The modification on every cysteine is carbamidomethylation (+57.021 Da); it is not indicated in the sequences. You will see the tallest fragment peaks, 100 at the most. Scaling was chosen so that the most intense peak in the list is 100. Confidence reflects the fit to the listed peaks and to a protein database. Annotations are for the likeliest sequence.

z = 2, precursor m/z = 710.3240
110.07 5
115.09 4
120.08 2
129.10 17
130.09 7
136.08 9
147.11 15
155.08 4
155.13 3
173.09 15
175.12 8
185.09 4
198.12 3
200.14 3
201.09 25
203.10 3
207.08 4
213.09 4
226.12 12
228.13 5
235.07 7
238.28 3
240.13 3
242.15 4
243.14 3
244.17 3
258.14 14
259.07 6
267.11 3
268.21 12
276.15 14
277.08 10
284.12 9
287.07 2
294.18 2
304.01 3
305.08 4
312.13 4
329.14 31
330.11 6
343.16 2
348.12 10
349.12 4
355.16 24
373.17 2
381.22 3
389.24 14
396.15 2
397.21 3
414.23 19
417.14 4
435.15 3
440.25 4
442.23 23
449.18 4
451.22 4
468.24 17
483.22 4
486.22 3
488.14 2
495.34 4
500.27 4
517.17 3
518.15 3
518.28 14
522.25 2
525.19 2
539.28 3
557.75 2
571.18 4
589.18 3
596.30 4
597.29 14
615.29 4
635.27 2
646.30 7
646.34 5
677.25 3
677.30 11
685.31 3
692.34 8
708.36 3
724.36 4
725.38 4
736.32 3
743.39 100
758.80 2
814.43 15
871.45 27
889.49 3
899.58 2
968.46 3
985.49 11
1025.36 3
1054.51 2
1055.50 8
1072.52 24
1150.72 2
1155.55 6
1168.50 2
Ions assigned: 147.11 y1 +K; 276.15 y2 +E; 389.24 y3 +L; 518.28 y4 +E; 646.34 y5 +Q; 743.39 y6 +P; 814.43 y7 +A; 871.45 y8 +G; 985.49 y9 +N; 1072.52 y10 +S; 201.09 b2 +AE; 348.12 b3 +M(ox); 435.15 b4 +S; 677.25 b7 +NGA; 129.10 y1-H2O; 130.09 y1-NH3; 258.14 y2-H2O; 500.27 y4-H2O; 725.38 y6-H2O; 968.46 y9-NH3; 1054.51 y10-H2O; 1055.50 y10-NH3; 284.12 b3-CH4SO; 330.11 b3-H2O; 417.14 b4-H2O; 173.09 a2; 198.12 int(PQ-CO); 207.08 int(M(ox)S-CO); 226.12 int(PQ); 235.07 int(M(ox)S); 259.07 int(EM(ox)-H2O); 277.08 int(EM(ox)); 349.12 int(M(ox)SN); 355.16 int(PQE); 468.24 int(PQEL); 597.29 int(PQELE)
Peptide call: AEM(ox)SNGAPQELEK
How sure: 99%
Other candidates: none
Mods: oxidation on M3
Chemical formula: C57H94N16O24S
Source protein: Zinc finger protein Aiolos (IKZF3, Q9UKT9)
Location: 349-361
Protein's organism: Homo sapiens
Stretches of unproven order: A1-E2

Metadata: Sample species: Homo sapiens. Conditions of this sample: clinical group: histologically normal; time: adult; material: B cells; extract: SDS-PAGE gel protein fractionation; method: gel fractionation, LTQ Orbitrap Elite; fraction: 11. Protease for the digest: trypsin. The method of fragmentation was HCD.